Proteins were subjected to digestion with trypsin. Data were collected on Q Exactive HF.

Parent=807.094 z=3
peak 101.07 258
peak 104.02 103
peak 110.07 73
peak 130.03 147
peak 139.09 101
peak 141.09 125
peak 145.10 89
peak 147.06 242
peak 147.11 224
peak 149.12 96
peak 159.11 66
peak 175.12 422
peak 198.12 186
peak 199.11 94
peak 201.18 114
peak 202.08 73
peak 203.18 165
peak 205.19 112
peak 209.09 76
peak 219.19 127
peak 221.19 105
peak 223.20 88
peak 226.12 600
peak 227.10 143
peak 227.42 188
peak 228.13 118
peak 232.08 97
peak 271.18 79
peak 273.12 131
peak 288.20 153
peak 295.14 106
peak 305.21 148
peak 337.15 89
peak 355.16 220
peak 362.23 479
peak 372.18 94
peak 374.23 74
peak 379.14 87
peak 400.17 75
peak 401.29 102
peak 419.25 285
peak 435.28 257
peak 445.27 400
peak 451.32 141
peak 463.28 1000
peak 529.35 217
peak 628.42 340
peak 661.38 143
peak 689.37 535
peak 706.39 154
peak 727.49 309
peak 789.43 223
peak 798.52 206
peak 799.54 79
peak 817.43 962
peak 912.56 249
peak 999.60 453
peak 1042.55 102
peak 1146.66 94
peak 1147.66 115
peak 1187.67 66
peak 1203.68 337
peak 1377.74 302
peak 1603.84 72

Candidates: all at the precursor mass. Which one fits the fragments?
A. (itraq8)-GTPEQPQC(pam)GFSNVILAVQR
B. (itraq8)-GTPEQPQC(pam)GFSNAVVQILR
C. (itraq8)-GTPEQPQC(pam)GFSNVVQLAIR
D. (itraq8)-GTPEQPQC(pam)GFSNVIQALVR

(B)
Series b and y, matched ions: 12 for A, 17 for B, 13 for C and 12 for D.

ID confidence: 90%
What each peak is: {"175.12": "y1+", "288.20": "y2+", "401.29": "y3+", "529.35": "y4+", "628.42": "y5+", "727.49": "y6+", "798.52": "y7+", "912.56": "y8+", "999.60": "y9+", "1146.66": "y10+", "1203.68": "y11+", "1377.74": "y12+", "362.23": "b1+", "463.28": "b2+", "689.37": "b4+", "817.43": "b5+", "1042.55": "b7+", "271.18": "y2-NH3+", "445.27": "b2-H2O+", "435.28": "a2+", "198.12": "int. QP-CO", "199.11": "int. TP", "202.08": "int. SN", "226.12": "int. QP", "228.13": "int. VQ", "232.08": "int. C(pam)G", "273.12": "int. SNA", "337.15": "int. PEQ-H2O", "355.16": "int. PEQ", "379.14": "int. C(pam)GF", "400.17": "int. PQC(pam)", "101.07": "Q immonium", "1147.66": "y10+ M+1"}